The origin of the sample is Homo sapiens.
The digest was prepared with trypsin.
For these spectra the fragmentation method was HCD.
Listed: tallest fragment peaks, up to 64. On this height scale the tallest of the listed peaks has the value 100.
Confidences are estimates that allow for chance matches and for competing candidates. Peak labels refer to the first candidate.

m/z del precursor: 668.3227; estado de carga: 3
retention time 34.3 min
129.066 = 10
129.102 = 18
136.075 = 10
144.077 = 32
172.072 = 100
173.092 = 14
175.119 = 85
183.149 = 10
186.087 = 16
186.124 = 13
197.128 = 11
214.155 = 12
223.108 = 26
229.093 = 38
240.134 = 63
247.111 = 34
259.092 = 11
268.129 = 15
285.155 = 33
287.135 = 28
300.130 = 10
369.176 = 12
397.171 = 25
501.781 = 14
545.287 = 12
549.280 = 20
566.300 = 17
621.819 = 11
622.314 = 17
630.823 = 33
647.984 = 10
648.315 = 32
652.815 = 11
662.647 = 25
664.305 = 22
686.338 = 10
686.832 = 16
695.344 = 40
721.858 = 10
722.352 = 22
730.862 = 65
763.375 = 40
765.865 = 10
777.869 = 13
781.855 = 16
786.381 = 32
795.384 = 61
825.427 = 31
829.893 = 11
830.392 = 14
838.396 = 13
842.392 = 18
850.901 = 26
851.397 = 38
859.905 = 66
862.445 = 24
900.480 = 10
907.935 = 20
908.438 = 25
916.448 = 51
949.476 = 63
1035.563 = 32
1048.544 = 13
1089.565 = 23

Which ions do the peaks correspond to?
- y(1)+ +R, 175.119
- y(9)++, 501.781
- y(10)++ +E, 566.300
- y(11)++ +E, 630.823
- y(12)++ +E, 695.344
- y(13)++ +A, 730.862
- y(14)++ +E, 795.384
- y(15)++ +E, 859.905
- y(16)++ +L, 916.448
- b(1)+ +[Carbamyl]-Q, 172.072
- b(2)+ +L, 285.155
- y(11)-H2O++, 621.819
- y(11)-NH3++, 622.314
- y(12)-H2O++, 686.338
- y(12)-NH3++, 686.832
- y(13)-H2O++, 721.858
- y(13)-NH3++, 722.352
- y(14)-H2O++, 786.381
- y(15)-H2O++, 850.901
- y(15)-NH3++, 851.397
- y(16)-NH3++, 907.935
- b(2)-NH3+, 268.129
- b(3)-NH3+, 397.171
- a(1)+, 144.077
- prec-NH3+++, 662.647
- AT internal, 173.092
- AN internal, 186.087
- EE internal, 259.092
- y(16)-NH3++ isotope, 908.438

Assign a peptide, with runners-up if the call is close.
[Carbamyl]-QLEEAEEEATRANASRR
P(correct): 0.99